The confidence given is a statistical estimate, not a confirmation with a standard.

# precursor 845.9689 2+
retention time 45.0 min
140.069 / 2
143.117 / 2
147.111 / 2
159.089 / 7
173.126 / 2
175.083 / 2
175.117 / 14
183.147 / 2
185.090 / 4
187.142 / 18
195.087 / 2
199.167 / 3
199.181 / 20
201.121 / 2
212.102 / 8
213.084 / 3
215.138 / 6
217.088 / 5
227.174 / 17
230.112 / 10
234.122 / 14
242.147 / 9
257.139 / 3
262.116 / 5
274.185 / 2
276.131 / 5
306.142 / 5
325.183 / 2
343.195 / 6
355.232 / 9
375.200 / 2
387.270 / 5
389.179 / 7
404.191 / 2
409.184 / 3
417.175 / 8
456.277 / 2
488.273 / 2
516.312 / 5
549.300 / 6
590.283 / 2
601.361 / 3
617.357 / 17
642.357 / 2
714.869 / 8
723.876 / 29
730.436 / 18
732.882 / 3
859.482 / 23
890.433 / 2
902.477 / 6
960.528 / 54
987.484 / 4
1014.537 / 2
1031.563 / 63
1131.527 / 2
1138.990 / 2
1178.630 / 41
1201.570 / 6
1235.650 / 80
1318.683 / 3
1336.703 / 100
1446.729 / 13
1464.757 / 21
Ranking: {"LLQTGFATEITELVR": "99%"}
Mods: none
Chemical formula: C76H127N19O24
Share of listed intensity explained: 81%
Backbone bonds with an ion: 13 of 14
Labelled peaks: 175.117 (y1); 187.142 (int. IT-CO); 199.181 (a2); 212.102 (int. QT-H2O); 215.138 (int. IT); 227.174 (b2); 230.112 (int. QT); 242.147 (int. LQ); 274.185 (y2); 276.131 (int. GFA); 306.142 (int. TGF); 325.183 (int. LQT-H2O); 343.195 (int. LQT); 355.232 (b3); 387.270 (y3); 456.277 (b4); 516.312 (y4); 617.357 (y5); 642.357 (b6-H2O); 723.876 (y13-H2O 2+); 730.436 (y6); 732.882 (y13 2+); 859.482 (y7); 960.528 (y8); 1014.537 (y9-NH3); 1031.563 (y9); 1178.630 (y10); 1235.650 (y11); 1318.683 (y12-H2O); 1336.703 (y12); 1464.757 (y13)

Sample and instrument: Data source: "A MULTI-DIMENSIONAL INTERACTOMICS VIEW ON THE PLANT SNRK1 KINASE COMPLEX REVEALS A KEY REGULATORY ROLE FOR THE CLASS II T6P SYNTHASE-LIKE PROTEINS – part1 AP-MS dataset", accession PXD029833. The sample was obtained from Arabidopsis thaliana. The study maps the protein interaction landscape of the plant SnRK1 kinase complex in Arabidopsis. This part holds affinity purification–mass spectrometry runs of GSrhino-tagged SnRK1 subunits and interactors, expressed in cell cultures or seedlings, with some experiments using DSP cross-linking or digitonin. The digesting enzyme was trypsin.